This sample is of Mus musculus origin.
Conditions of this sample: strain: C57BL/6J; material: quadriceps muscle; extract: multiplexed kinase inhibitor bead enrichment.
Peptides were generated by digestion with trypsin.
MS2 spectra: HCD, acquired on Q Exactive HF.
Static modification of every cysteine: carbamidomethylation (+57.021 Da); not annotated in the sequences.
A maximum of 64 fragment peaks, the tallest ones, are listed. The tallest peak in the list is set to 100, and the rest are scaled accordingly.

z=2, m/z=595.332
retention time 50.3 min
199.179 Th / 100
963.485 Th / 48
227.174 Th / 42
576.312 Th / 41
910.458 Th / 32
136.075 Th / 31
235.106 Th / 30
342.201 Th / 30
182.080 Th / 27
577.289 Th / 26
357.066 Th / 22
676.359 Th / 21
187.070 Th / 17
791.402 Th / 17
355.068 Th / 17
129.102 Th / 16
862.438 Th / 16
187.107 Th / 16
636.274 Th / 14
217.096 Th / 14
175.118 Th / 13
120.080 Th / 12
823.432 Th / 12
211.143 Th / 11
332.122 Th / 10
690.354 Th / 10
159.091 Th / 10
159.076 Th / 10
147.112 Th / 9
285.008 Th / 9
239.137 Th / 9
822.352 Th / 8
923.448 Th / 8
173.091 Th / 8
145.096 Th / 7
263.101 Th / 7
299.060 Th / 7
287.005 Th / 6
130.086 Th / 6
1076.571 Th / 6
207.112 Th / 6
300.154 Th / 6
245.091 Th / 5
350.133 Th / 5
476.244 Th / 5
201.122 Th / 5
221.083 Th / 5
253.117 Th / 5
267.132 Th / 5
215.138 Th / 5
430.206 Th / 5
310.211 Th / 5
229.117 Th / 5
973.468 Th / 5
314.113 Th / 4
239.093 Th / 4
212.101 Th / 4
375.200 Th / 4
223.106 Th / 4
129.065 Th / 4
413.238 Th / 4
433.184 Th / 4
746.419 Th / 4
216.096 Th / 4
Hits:
* ILTATNPGGFAK, probability 99%
Modifications: none; Chemical formula: C54H88N14O16; Calculated mass: 1188.6503 Da; Matched intensity: 39%; Bond coverage: 7 of 11; From protein: Titin (Ttn, A2ASS6); Residues: 23322-23333; Observed mass: 1188.649 Da; Residues the ladder does not order: P7-A11
Matched peaks:
- 199.179: a2
- 963.485: y10
- 227.174: b2
- 576.312: y6
- 791.402: y8
- 129.102: y1-H2O
- 862.438: y9
- 120.080: imm F
- 690.354: y7
- 147.112: y1
- 130.086: y1-NH3
- 1076.571: y11
- 201.122: y2-NH3
- 430.206: int PGGFA
- 310.211: b3-H2O
- 212.101: int PGG